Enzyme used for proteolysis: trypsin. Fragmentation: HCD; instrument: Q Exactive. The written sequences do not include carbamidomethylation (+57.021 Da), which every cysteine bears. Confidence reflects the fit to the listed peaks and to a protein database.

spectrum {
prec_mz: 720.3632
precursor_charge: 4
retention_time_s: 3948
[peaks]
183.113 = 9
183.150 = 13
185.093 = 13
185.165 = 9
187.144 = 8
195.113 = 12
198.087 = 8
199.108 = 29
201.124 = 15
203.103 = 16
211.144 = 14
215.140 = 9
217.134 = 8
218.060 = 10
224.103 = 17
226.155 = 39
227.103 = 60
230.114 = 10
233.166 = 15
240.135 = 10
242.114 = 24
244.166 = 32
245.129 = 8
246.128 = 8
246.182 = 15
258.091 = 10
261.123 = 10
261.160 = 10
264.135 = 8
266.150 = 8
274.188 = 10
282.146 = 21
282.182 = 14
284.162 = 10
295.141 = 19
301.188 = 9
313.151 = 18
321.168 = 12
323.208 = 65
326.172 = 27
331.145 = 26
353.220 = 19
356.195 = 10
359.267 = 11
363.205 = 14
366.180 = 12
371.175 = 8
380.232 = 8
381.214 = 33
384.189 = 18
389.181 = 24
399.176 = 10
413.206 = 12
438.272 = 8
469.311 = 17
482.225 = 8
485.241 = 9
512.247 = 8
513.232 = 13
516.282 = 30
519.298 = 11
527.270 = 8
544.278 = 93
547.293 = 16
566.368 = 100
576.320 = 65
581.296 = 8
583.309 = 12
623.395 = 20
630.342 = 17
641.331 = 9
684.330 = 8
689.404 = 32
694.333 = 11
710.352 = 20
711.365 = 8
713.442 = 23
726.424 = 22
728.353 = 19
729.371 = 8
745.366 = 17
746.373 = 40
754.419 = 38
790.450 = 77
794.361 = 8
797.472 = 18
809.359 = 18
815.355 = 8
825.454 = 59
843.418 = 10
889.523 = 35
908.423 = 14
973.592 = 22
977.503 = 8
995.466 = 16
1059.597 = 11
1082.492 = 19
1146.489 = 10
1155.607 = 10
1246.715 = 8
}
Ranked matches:
1) TTPPSVYPLAPGSAAQ(deam)TN(deam)SM(ox)VTLGCLVK (confidence 45%)
2) TTPPSVYPLAP(ox)GSAAQ(deam)TN(deam)SMVTLGCLVK (confidence 20%)
3) TTPPSVYPLAPGSAAQTN(deam)SM(ox)VTLGCLVK isolated at M+1 (confidence 15%)
4) TTPPSVYPLAPGSAAQ(deam)TNSM(ox)VTLGCLVK isolated at M+1 (confidence 5%)
Measured neutral mass: 2877.424 Da
Interpreted peaks under the best match:
- 185.093: b2-H2O
- 203.103: b2
- 246.182: y2
- 282.146: b3-H2O
- 359.267: y3
- 519.298: y4
- 576.320: y5
- 583.309: b6
- 689.404: y6
- 746.373: b7
- 790.450: y7
- 889.523: y8
- 1059.597: y10-CH4SO